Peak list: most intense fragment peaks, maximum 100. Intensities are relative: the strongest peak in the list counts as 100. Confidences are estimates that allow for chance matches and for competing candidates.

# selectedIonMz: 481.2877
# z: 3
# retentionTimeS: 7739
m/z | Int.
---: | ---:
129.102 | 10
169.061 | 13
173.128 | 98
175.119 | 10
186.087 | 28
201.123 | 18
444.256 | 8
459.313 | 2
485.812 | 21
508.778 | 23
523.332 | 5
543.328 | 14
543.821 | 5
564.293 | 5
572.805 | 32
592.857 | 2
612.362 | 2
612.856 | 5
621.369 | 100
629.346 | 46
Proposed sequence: SLGVDLGIIDKRR (prob. 99%)
Mods: none
Formula: C62H112N20O19
Calculated mass: 1440.8413 Da
Mass error: +0.0 ppm
Matched intensity: 61%
Bonds covered: 6 of 12
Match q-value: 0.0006
Species: Pseudomonas putida
Order not fixed by the main ion series: S1-L2, L6-D10, K11-R12
Peak identities:
ion	m/z
a2	173.128
y1	175.119
b2	201.123
y3	459.313
y8++	485.812
y9++	543.328
y10++	592.857
y11-H2O++	612.362
y11-NH3++	612.856
y11++	621.369

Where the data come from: This sample is of Pseudomonas putida KT2440 origin. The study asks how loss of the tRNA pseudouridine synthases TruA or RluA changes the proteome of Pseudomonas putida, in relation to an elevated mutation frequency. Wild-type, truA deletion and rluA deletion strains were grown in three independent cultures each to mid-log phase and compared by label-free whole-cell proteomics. Sample details: strain: PaW85 (KT2440 isogenic); material: whole cells; genotype: rluA deletion; medium: M9 glucose + casamino acids; time: mid-log phase. The proteins underwent trypsin digestion. Analysis was carried out on LTQ Orbitrap XL.